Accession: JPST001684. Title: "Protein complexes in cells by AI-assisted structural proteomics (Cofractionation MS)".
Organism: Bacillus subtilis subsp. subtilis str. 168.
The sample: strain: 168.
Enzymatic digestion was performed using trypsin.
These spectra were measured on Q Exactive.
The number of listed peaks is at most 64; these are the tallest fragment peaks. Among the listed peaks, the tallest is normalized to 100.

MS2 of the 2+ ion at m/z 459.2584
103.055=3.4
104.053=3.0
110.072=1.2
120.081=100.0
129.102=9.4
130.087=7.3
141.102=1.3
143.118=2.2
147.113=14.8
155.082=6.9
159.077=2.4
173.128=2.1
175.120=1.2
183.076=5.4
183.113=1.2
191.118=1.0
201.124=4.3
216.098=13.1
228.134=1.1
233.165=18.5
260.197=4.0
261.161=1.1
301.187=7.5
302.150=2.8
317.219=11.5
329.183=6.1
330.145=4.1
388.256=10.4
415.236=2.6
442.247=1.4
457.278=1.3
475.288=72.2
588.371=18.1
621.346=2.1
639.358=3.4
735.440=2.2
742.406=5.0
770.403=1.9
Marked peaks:
147.113 y_1+
260.197 y_2+
317.219 y_3+
388.256 y_4+
475.288 y_5+
588.371 y_6+
735.440 y_7+
183.076 b_2+
330.145 b_3+
129.102 y_1-H2O+
130.087 y_1-NH3+
457.278 y_5-H2O+
155.082 a_2+
302.150 a_3+
159.077 internal SA
173.128 internal IS-CO
183.113 internal IS-H2O
201.124 internal IS
216.098 internal SAG
233.165 internal FI-CO
261.161 internal FI
329.183 internal ISAG
120.081 imm F
Best candidate: [Gln->pyro-Glu]-QAFISAGLK
Confidence: confident, 99%
Chemical formula: C43H68N10O12; Calculated monoisotopic mass: 916.5018 Da; Error: +0.5 ppm; Matched intensity: 89%; Bonds covered: 7 of 8; From protein: Diaminopimelate decarboxylase (lysA, P23630); Location: 50-58; Observed mass: 916.502 Da